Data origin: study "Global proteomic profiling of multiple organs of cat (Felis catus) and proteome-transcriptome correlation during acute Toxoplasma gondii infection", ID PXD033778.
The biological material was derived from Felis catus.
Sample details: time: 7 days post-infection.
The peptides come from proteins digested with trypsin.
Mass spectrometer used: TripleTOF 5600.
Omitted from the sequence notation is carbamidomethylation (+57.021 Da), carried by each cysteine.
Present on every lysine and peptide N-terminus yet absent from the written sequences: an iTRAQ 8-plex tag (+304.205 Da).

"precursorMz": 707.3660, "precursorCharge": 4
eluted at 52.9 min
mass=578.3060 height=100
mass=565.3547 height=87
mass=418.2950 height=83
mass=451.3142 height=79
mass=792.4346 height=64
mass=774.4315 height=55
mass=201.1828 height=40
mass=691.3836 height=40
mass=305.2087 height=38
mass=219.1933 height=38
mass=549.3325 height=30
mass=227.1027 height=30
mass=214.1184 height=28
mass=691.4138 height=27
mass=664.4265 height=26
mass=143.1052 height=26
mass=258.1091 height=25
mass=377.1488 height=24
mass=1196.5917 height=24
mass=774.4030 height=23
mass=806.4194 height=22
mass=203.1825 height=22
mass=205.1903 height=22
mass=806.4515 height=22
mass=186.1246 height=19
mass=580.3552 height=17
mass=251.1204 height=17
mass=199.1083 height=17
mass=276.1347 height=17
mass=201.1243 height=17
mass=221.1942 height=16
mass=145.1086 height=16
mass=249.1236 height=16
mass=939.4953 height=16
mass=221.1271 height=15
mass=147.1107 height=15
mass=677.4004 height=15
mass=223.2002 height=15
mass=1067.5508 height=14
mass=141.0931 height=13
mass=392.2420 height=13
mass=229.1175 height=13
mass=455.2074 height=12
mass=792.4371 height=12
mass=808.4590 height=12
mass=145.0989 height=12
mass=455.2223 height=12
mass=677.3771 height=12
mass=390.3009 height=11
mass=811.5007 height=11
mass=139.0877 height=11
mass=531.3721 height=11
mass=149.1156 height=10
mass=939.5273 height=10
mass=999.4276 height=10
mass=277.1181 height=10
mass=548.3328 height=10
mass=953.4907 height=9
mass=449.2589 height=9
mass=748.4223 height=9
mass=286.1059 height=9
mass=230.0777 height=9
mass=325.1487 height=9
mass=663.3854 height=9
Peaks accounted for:
451.3142,y(1)
565.3547,y(2)
664.4265,y(3)
811.5007,y(4)
392.2420,b(1)
449.2589,b(2)
578.3060,b(3)
691.3836,b(4)
792.4371,b(5)
939.4953,b(6)
1067.5508,b(7)
1196.5917,b(8)
548.3328,y(2)-NH3
774.4315,b(5)-H2O
305.2087,whole tag
Suggested sequence: SGEITFQEVNVMFNDFVNK - confident
Modifications: only the fixed ones
Elemental formula: C113[13C]14H196N30[15N]2O38S
Calculated monoisotopic mass: 2825.4519 Da
Mass error: -6.0 ppm
Intensity explained: 36%
Protein match: Ring finger protein 213 (RNF213, A0ABI7Z923)